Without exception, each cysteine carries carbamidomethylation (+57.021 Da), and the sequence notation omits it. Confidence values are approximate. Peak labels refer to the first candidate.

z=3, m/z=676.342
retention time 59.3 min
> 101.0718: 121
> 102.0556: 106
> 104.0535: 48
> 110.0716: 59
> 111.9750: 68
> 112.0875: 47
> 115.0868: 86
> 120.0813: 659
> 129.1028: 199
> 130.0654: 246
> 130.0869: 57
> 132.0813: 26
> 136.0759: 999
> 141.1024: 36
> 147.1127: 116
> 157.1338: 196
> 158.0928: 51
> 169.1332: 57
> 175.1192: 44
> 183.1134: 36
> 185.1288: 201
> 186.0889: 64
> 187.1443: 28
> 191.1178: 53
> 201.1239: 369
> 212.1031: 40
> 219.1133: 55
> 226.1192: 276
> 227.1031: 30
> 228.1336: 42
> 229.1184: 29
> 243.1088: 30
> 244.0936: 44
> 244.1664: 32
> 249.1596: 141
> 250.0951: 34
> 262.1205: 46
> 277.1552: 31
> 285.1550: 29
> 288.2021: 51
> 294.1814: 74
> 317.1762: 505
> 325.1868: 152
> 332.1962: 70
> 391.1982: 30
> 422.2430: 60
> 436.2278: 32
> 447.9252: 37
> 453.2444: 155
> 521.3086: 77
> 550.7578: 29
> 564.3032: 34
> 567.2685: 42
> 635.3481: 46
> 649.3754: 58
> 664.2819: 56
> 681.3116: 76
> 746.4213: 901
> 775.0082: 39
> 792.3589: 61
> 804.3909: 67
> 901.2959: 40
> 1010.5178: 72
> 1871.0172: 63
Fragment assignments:
- 147.1127: y1
- 294.1814: y2
- 422.2430: y3
- 521.3086: y4
- 325.1868: y5^2+
- 746.4213: y6
- 185.1288: b2
- 332.1962: b3
- 129.1028: y1-H2O
- 130.0869: y1-NH3
- 277.1552: y2-NH3
- 157.1338: a2
- 158.0928: int. GQ-CO
- 186.0889: int. GQ
- 191.1178: int. AF-CO
- 219.1133: int. AF
- 226.1192: int. PQ
- 228.1336: int. QV
- 243.1088: int. QN
- 453.2444: int. PQVQ
- 101.0718: imm. Q
- 102.0556: imm. E
- 120.0813: imm. F
- 136.0759: imm. Y
Ranked matches:
1. IAFAGQNWETYPQVQFK, firm
PTMs: none
Elemental formula: C96H135N23O26
Monoisotopic mass: 2025.9949 Da
Bonds covered: 8 of 16
Observed mass: 2026.004 Da

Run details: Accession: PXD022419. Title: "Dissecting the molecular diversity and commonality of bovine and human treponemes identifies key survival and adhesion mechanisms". Recorded for this sample: organism: Treponema pedis; material: cell pellet. The proteins were cleaved with trypsin. Instrument | Q Exactive.